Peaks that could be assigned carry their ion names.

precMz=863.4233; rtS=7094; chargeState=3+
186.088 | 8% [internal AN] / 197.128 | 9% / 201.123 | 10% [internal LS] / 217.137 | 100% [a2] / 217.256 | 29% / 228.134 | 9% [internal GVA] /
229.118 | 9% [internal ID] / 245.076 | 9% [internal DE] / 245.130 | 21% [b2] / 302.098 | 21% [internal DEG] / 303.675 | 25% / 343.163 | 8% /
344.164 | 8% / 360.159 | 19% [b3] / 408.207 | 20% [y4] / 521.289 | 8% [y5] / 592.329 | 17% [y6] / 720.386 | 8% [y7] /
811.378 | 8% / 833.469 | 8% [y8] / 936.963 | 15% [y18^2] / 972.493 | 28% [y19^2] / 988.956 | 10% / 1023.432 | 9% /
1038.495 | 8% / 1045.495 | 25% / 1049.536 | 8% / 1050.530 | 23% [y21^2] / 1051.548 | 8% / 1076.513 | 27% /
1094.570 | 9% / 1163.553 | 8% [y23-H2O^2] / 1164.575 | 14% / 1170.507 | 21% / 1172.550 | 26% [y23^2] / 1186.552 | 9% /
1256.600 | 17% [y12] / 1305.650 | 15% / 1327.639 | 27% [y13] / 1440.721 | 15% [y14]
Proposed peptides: {"MIDEGVAGVEFIAANTDIQALSSSK with a sodium ion in place of a proton (+21.982 Da) (unlocalised)": "90%"}
Species: Streptococcus mutans
Precursor neutral mass: 2587.248 Da

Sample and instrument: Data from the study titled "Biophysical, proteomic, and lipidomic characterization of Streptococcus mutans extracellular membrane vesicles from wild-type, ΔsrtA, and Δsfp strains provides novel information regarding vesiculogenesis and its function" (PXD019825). The sample is from Streptococcus mutans serotype C. Conditions of this sample: material: cytoplasmic membrane; medium: Terleckyj defined medium; genotype: wild type. The digestion used trypsin. What were the spectra measured on? Q Exactive HF.